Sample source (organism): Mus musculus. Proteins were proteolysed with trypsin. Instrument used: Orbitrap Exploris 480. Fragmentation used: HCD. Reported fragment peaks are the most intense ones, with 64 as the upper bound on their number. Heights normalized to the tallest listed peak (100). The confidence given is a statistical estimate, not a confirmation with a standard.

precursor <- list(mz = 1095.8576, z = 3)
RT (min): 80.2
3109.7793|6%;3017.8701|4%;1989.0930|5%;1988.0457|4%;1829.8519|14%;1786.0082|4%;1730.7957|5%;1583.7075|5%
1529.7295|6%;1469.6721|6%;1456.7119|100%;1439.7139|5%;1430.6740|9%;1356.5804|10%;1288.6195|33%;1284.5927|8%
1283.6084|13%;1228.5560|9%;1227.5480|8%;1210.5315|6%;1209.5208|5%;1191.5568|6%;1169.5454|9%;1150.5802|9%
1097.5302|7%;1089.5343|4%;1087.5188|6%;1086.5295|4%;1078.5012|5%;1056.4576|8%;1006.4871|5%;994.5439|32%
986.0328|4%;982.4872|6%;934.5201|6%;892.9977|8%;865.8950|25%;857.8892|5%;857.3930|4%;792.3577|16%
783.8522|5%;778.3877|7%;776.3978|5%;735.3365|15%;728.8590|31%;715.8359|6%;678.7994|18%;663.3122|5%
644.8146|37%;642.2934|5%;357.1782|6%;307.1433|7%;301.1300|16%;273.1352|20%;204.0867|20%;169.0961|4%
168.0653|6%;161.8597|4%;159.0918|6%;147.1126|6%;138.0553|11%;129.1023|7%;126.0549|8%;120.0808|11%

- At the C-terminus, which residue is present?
  K, lysine.

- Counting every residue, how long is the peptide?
  28 residues.

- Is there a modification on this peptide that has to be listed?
  Yes, it carries carbamidomethylation on C27.

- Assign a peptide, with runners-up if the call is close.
  NWPEEHYATVELNFVPAPGQTELQLDC(+57.02)K [very strong]

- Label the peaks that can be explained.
  147.1126,y1
307.1433,y2
663.3122,y5
776.3978,y6
1006.4871,y8
1191.5568,y10
1288.6195,y11
644.8146,y11^2
1456.7119,y13
728.8590,y13^2
778.3877,y14^2
301.1300,b2
1227.5480,b10
1356.5804,b11
678.7994,b11^2
1469.6721,b12
735.3365,b12^2
1583.7075,b13
792.3577,b13^2
1730.7957,b14
865.8950,b14^2
1829.8519,b15
129.1023,y1-18
1209.5208,b10-18
783.8522,b13-17^2
273.1352,a2
169.0961,internal-PA
357.1782,internal-ELN
120.0808,immonium F
159.0918,immonium W
1210.5315,b10-18 M+1
1228.5560,b10 M+1